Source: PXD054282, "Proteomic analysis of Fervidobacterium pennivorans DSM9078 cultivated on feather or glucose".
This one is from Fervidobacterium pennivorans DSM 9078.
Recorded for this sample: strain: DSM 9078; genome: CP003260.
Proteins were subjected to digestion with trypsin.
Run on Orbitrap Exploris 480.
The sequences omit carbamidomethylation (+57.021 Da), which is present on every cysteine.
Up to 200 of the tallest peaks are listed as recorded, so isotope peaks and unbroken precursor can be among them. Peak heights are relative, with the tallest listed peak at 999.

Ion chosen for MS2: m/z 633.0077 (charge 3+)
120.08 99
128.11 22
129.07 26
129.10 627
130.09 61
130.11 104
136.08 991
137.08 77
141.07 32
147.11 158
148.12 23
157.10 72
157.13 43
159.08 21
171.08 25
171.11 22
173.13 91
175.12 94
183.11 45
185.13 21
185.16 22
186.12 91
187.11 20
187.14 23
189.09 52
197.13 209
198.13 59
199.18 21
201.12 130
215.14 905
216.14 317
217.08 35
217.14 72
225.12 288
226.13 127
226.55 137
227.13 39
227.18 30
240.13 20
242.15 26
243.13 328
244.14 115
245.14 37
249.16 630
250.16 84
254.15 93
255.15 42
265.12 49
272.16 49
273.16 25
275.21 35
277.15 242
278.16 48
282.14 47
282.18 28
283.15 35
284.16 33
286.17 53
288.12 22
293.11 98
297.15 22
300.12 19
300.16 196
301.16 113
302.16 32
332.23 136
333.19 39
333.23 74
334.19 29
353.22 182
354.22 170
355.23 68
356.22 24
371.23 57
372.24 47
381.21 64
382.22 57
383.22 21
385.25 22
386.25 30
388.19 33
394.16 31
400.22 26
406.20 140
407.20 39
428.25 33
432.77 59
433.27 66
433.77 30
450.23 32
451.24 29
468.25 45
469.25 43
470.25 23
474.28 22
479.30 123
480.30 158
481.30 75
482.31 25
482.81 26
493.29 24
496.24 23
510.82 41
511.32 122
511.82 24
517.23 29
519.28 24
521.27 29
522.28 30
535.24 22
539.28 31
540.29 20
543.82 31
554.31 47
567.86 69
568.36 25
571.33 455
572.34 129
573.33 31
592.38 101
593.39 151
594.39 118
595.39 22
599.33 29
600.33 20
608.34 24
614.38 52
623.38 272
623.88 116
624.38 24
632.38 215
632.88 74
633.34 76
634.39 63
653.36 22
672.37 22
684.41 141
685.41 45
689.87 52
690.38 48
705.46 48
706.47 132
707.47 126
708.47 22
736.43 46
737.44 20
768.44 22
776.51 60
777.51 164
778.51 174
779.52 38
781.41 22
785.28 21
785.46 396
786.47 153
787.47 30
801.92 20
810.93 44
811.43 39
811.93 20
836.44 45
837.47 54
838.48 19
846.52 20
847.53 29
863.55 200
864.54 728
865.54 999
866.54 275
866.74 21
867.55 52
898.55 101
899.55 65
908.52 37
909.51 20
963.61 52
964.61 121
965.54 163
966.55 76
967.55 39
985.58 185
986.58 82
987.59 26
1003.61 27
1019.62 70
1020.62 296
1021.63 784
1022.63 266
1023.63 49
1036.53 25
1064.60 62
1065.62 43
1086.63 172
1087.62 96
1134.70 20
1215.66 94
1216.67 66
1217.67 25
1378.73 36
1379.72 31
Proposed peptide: YLELYETSITLPNGKR [99%]
Chemical formula: C86H137N21O27 | Calculated monoisotopic mass: 1895.9993 Da | Precursor error: +1.0 ppm | Share of listed intensity explained: 26% | Bonds covered: 12 of 15 | Organism: Fervidobacterium pennivorans | Residues whose order the peaks leave open: Y1-L2, N13-K15
Peaks accounted for: 136.08 (imm(Y)); 137.08 (imm(Y) 13C); 175.12 (y1+); 249.16 (a2+); 250.16 (a2+ 13C); 277.15 (b2+); 278.16 (b2+ 13C); 286.17 (y5++); 356.22 (int(LEL)); 388.19 (b3-H2O+); 394.16 (int(YET)); 406.20 (b3+); 407.20 (b3+ 13C); 474.28 (y4+); 493.29 (y9++); 519.28 (b4+); 543.82 (y10++); 554.31 (y5-NH3+); 571.33 (y5+); 572.34 (y5+ 13C); 608.34 (y11++); 684.41 (y6+); 685.41 (y6+ 13C); 689.87 (y12++); 690.38 (y12++ 13C); 768.44 (y7-NH3+); 785.46 (y7+); 786.47 (y7+ 13C); 787.47 (y7+ 13C2); 801.92 (y14-H2O++); 810.93 (y14++); 811.43 (y14++ 13C); 811.93 (y14++ 13C2); 898.55 (y8+); 899.55 (y8+ 13C); 985.58 (y9+); 986.58 (y9+ 13C); 987.59 (y9+ 13C2); 1086.63 (y10+); 1215.66 (y11+); 1216.67 (y11+ 13C); 1217.67 (y11+ 13C2); 1378.73 (y12+); 1379.72 (y12+ 13C)